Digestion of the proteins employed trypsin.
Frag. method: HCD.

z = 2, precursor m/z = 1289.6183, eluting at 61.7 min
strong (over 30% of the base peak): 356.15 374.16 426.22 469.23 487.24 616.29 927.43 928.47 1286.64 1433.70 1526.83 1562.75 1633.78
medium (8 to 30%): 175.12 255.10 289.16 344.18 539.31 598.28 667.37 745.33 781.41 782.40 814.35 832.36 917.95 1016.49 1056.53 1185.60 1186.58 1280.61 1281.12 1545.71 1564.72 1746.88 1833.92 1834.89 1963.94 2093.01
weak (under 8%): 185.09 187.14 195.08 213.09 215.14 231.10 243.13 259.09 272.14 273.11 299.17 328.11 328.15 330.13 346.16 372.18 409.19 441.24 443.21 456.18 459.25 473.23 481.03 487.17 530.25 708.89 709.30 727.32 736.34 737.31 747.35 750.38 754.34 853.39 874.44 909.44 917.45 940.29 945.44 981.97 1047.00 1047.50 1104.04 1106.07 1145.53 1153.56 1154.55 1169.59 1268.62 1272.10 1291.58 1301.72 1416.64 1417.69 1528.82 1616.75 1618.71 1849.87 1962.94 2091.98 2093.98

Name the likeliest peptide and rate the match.
- [Acetyl]-TETIEESLAEFTEQFNQLHNR	0.99

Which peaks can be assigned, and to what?
y1: 175.12
y2: 289.16
y3: 426.22
y4: 539.31
y5: 667.37
y6: 781.41
y8: 1056.53
y9: 1185.60
y10: 1286.64
y11: 1433.70
y12: 1562.75
y13: 1633.78
y14: 1746.88
y15: 1833.92
y15++: 917.45
y16: 1962.94
y16++: 981.97
y17: 2091.98
y19++: 1153.56
b2: 273.11
b3: 374.16
b4: 487.24
b5: 616.29
b6: 745.33
b7: 832.36
b8: 945.44
b9: 1016.49
b10: 1145.53
y2-NH3: 272.14
y3-NH3: 409.19
y10-H2O: 1268.62
y12-NH3: 1545.71
y13-NH3: 1616.75
b2-H2O: 255.10
b3-H2O: 356.15
b4-H2O: 469.23
b5-H2O: 598.28
b6-H2O: 727.32
b7-H2O: 814.35
b8-H2O: 927.43
a3: 346.16
a4: 459.25
p-H2O++: 1280.61
int. TI-CO: 187.14
int. ET-H2O: 213.09
int. TI: 215.14
int. ET: 231.10
int. IE: 243.13
int. EE: 259.09
int. ETI: 344.18
int. IEE: 372.18
int. ETIE: 473.23
y16 M+1: 1963.94

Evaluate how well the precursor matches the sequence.
The calculated m/z equals 1289.6064; accordingly, the error equals +9.2 ppm.